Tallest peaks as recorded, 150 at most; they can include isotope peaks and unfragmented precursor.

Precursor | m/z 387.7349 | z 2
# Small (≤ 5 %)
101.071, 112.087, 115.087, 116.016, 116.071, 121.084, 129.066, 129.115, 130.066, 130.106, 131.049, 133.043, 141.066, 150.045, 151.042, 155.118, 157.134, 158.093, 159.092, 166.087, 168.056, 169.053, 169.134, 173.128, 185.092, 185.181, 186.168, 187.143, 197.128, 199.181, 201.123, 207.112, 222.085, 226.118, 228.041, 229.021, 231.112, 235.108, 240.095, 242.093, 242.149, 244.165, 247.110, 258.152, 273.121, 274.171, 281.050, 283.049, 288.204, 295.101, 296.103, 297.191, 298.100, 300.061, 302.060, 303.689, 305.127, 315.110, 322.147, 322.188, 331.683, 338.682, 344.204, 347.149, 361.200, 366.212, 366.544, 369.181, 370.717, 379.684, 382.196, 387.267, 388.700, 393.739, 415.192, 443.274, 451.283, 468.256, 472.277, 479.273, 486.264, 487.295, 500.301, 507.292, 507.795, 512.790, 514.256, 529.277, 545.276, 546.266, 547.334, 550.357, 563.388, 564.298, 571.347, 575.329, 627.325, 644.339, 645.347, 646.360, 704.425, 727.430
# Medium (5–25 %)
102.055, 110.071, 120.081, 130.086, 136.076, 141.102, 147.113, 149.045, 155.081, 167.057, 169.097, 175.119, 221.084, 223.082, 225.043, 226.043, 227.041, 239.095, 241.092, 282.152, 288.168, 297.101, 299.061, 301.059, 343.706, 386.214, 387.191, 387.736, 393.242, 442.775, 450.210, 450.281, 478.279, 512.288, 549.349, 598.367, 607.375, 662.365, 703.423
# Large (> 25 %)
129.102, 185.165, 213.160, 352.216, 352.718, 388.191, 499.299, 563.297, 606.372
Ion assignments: 112.087 (Imm-R-NH3) | 120.081 (Imm-F) | 121.084 (Imm-F isotope) | 129.102 (y1-H2O) | 129.115 (Imm-R) | 130.086 (y1-NH3) | 141.102 (a2) | 147.113 (y1) | 169.097 (b2) | 226.118 (b3) | 303.689 (y5 2+) | 343.706 (y6-NH3 2+) | 352.216 (y6 2+) | 352.718 (y6 2+ isotope) | 387.736 (prec 2+) | 450.281 (y3) | 451.283 (y3 isotope) | 549.349 (y4) | 550.357 (y4 isotope) | 606.372 (y5) | 607.375 (y5 isotope) | 703.423 (y6) | 704.425 (y6 isotope)
Leading candidate: APGVFRK
Chance of being right: 95%
PTMs: none
Elemental formula: C36H59N11O8
Theoretical neutral mass: 773.4548 Da
Mass error: +0.6 ppm
Intensity explained: 27%
Cleavages seen: 5 of 6
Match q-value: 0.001
Precursor neutral mass: 773.455 Da
Cleavage: one end was not made by the enzyme
Residues the ladder does not order: F5-R6

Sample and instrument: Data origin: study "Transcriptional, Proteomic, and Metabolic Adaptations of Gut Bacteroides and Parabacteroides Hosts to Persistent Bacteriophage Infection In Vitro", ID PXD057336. Protease used: trypsin. Setup: Orbitrap Exploris 480, HCD.